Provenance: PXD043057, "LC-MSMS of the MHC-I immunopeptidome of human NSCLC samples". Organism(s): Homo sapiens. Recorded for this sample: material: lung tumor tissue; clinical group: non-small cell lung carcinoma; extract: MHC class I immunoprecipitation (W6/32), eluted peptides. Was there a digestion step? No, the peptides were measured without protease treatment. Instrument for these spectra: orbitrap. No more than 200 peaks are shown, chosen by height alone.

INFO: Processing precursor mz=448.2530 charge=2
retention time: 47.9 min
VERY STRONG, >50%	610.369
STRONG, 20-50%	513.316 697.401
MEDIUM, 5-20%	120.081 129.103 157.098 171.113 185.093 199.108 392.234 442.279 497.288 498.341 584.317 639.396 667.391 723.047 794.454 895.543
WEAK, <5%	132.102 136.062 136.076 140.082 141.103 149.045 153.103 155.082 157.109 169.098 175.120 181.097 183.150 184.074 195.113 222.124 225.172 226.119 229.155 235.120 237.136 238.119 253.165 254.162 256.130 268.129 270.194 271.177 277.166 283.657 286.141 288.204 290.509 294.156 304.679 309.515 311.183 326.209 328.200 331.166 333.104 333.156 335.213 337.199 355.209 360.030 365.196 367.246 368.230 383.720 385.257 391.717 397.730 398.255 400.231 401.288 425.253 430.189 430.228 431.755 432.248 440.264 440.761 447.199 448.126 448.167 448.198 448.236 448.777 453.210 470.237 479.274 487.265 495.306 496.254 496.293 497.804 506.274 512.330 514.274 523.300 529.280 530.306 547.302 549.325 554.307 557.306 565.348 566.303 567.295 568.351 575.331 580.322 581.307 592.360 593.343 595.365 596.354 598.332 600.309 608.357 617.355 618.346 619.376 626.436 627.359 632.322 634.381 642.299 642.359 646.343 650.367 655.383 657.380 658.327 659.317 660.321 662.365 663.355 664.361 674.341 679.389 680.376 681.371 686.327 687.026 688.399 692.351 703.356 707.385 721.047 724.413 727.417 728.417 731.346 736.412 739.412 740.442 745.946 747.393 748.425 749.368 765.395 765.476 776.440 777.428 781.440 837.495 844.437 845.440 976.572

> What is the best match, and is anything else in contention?
TPSPAGPRL
Reliability: secure, 99%

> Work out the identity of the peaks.
132.102 y1; 288.204 y2; 385.257 y3; 442.279 y4; 513.316 y5; 610.369 y6; 697.401 y7; 794.454 y8; 397.730 y8^2+; 199.108 b2; 286.141 b3; 270.194 y2-H2O; 271.177 y2-NH3; 367.246 y3-H2O; 368.230 y3-NH3; 425.253 y4-NH3; 496.293 y5-NH3; 593.343 y6-NH3; 679.389 y7-H2O; 680.376 y7-NH3; 776.440 y8-H2O; 777.428 y8-NH3; 181.097 b2-H2O; 268.129 b3-H2O; 171.113 a2; 141.103 internal PA-CO; 155.082 internal GP; 157.098 internal PS-CO; 169.098 internal PA; 185.093 internal PS; 226.119 internal PAG; 238.119 internal SPA-H2O; 254.162 internal PR; 256.130 internal SPA; 311.183 internal GPR; 479.274 internal PAGPR

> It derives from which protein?
Glycerol-3-phosphate acyltransferase 2, mitochondrial (GPAT2, Q6NUI2), residues 762 to 770.

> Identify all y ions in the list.
y1, y2, y3, y4, y5, y6, y7 and y8.

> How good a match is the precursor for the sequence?
Theory gives m/z 448.2534; the error is then -1.0 ppm.

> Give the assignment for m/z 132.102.
That's y1 at m/z 132.102, in other words the last residue (L), charge 1+.